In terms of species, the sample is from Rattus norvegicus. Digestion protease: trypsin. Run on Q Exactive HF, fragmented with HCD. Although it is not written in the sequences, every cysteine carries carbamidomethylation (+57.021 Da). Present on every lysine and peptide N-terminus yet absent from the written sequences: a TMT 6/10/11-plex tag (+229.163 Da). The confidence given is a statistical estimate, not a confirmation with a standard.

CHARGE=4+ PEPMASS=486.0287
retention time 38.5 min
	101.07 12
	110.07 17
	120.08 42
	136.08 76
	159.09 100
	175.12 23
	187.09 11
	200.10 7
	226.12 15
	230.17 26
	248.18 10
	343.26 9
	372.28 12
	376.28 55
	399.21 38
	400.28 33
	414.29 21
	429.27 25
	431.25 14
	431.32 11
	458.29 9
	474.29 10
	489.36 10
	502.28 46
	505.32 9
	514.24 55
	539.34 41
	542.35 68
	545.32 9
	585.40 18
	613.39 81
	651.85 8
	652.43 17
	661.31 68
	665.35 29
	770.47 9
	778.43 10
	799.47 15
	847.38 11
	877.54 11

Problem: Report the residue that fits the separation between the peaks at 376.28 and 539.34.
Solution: The peaks are 163.06 apart, matching tyrosine (Y) with residue mass 163.06.

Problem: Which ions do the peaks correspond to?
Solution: Q immonium 101.07 | Y immonium 136.08 | tag ion 230.17 | y1 376.28 | b2 431.25 | a3 474.29 | b3 502.28 | y2 539.34 | b4 665.35 | b5 778.43 | y5 877.54

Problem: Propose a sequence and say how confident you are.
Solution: SNAYLAQSPQLYK
P(correct): 99%
Competing matches: none